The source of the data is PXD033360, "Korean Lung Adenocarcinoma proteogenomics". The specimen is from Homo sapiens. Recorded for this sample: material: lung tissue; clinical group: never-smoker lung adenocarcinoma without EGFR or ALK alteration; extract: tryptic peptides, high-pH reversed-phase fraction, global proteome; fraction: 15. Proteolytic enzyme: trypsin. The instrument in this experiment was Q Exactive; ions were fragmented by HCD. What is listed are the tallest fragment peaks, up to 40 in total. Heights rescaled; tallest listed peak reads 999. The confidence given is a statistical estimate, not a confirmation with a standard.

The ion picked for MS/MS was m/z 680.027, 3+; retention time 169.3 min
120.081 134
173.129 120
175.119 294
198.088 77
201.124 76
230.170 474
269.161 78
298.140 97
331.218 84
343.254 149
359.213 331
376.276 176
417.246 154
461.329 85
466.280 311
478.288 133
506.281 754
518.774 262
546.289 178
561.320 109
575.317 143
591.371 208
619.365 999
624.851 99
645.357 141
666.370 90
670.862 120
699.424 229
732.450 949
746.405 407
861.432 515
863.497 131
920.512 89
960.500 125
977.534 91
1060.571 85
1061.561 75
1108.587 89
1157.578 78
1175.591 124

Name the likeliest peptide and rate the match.
[+229.1629]-EFILMGGTVDTVELER
How sure: near certain

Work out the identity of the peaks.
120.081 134 immonium F
173.129 120 int TV-CO
175.119 294 y(1)
198.088 77 n/a
201.124 76 int TV
230.170 474 cleaved tag
269.161 78 n/a
298.140 97 n/a
331.218 84 a(1)
343.254 149 n/a
359.213 331 b(1)
376.276 176 n/a
417.246 154 y(3)
461.329 85 n/a
466.280 311 n/a
478.288 133 a(2)
506.281 754 b(2)
518.774 262 n/a
546.289 178 y(4)
561.320 109 n/a
575.317 143 n/a
591.371 208 a(3)
619.365 999 b(3)
624.851 99 n/a
645.357 141 y(5)
666.370 90 n/a
670.862 120 n/a
699.424 229 n/a
732.450 949 b(4)
746.405 407 y(6)
861.432 515 y(7)
863.497 131 b(5)
920.512 89 b(6)
960.500 125 y(8)
977.534 91 b(7)
1060.571 85 b(8)-H2O
1061.561 75 n/a
1108.587 89 n/a
1157.578 78 y(11)-H2O
1175.591 124 y(11)